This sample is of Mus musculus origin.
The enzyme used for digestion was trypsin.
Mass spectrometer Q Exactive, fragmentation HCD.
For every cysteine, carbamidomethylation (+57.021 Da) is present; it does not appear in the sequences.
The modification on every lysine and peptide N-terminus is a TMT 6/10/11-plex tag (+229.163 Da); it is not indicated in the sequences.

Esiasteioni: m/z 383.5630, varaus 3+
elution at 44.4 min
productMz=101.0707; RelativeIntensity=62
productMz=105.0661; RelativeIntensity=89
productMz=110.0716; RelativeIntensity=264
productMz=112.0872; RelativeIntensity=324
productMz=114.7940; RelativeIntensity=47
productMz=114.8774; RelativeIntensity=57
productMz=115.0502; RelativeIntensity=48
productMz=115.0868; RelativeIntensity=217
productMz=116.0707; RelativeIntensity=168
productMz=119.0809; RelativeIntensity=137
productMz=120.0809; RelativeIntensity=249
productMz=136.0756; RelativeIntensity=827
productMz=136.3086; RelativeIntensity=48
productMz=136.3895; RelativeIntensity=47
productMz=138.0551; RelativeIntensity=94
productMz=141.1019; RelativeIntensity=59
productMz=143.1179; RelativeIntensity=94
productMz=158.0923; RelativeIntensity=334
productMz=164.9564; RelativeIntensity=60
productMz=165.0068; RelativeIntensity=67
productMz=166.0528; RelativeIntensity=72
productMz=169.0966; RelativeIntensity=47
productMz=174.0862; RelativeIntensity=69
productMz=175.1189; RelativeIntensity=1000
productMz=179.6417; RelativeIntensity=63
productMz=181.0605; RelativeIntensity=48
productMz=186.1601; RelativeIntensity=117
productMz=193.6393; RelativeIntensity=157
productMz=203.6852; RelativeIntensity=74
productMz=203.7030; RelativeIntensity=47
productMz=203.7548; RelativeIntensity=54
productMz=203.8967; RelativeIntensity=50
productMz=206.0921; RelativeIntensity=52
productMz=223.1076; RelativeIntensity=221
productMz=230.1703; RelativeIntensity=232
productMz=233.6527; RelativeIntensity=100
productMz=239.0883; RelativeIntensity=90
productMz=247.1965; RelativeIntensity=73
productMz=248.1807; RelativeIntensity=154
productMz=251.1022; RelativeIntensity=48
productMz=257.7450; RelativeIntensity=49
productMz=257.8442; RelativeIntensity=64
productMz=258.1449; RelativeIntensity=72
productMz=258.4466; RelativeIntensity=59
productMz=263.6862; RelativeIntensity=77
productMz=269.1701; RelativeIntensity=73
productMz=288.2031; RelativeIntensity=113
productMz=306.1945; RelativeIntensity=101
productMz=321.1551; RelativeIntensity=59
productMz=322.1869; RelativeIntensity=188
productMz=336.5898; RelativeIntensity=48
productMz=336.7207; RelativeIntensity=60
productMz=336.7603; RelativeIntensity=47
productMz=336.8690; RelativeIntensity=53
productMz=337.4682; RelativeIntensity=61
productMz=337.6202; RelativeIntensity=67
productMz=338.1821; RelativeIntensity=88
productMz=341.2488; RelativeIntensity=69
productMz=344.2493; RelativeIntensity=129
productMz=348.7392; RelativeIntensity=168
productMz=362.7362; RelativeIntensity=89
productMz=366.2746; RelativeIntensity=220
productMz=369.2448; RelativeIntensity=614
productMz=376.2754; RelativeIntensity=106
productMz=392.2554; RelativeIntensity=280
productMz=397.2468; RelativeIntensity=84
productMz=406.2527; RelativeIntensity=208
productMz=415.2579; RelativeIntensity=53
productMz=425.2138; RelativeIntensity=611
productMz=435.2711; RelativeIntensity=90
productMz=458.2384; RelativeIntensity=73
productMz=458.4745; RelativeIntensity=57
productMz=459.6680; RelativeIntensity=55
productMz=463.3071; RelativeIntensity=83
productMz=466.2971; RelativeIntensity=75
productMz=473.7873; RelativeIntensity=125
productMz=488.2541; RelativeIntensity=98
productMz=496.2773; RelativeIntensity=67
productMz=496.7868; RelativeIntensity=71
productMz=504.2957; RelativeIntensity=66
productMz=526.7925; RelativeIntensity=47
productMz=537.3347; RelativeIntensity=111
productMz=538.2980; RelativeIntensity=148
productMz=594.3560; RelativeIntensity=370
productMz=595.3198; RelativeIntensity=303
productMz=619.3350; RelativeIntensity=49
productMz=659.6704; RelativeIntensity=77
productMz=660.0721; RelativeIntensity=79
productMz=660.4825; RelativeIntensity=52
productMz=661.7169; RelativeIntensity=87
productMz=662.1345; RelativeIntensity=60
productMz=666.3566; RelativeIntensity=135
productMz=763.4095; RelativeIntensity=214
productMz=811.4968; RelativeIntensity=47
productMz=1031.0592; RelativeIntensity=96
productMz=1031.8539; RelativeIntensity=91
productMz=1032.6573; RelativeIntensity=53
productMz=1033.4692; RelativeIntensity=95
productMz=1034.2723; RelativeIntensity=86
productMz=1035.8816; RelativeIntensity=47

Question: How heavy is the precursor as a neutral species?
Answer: 1147.667 Da, obtained as 3 × (m/z − 1.00728).

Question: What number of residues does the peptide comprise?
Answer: 8 amino acid residues.

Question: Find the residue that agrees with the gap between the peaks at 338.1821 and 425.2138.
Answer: Gap: 87.0317 | Match: serine (S) | Residue mass: 87.0320

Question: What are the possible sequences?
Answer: RPAGISYR
Conf.: 99%
Lower-ranked matches: none

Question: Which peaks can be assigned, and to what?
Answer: y1 175.1189, Y immonium 136.0756, y3 425.2138, b4-NH3 594.3560, y1-NH3 158.0923, R-NH3 immonium 112.0872, y5 595.3198, whole tag 230.1703, y7 763.4095, b6^2+ 406.2527, b1^2+ 193.6393, y4 538.2980, y6 666.3566, b3-NH3 537.3347, b4^2+ 306.1945, b2-NH3^2+ 233.6527, b5^2+ 362.7362, y2 338.1821, b6-H2O^2+ 397.2468, b2-NH3 466.2971, b3-NH3^2+ 269.1701, internal-GIS 258.1449, y2-NH3 321.1551, b6 811.4968

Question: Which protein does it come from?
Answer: Two pore calcium channel protein 1 (Tpcn1, Q9EQJ0), residues 355 to 362.

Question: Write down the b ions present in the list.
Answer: b1, b4, b5 and b6.

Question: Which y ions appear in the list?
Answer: y1, y2, y3, y4, y5, y6 and y7.

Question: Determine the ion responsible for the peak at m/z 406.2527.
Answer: m/z 406.2527 is assigned as b6^2+, that is, the first 6 residues (RPAGIS), charge 2+.